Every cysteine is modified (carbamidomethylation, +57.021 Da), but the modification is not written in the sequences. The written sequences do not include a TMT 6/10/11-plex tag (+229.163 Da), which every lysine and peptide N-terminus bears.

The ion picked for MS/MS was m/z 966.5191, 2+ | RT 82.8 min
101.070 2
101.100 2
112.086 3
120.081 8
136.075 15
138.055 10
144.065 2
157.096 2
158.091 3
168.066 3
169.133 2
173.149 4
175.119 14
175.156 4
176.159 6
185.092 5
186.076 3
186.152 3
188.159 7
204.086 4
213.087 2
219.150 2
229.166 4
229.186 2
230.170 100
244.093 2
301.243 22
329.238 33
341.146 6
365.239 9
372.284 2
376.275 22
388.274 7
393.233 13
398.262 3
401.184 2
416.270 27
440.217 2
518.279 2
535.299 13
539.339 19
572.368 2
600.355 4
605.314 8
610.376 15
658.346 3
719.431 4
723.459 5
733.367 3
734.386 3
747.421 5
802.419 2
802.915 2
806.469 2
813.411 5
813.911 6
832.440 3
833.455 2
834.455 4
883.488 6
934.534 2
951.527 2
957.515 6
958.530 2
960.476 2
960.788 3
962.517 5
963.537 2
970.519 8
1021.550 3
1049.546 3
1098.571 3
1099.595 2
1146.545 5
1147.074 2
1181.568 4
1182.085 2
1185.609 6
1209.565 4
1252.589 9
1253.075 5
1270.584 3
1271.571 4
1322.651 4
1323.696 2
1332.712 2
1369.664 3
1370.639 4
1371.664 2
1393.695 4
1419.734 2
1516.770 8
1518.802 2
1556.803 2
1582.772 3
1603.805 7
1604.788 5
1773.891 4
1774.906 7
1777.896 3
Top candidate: VSPSFSQSCLAYK, 99%
Mods: only the fixed ones
Theoretical neutral mass: 1931.0228 Da
Matched intensity: 58%
Bond coverage: 11 of 12
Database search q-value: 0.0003
Measured neutral mass: 1931.024 Da
Order not shown by the fragments: P3-S4
Peak assignments: 376.275 y1, 539.339 y2, 610.376 y3, 723.459 y4, 883.488 y5, 970.519 y6, 1098.571 y7, 1185.609 y8, 1516.770 y11, 1603.805 y12, 329.238 b1, 416.270 b2, 600.355 b4, 747.421 b5, 834.455 b6, 962.517 b7, 1049.546 b8, 1209.565 b9, 1322.651 b10, 1393.695 b11, 398.262 b2-H2O, 301.243 a1, 388.274 a2, 719.431 a5, 1021.550 a8, 957.515 p-H2O(2+), 157.096 int. SP-CO, 185.092 int. SP, 101.070 immonium Q, 120.081 immonium F, 136.075 immonium Y, 230.170 intact tag

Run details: Sample: Canis lupus familiaris. Experimental condition: material: cerebrospinal fluid. The proteins underwent trypsin digestion. Instrument | Q Exactive Plus.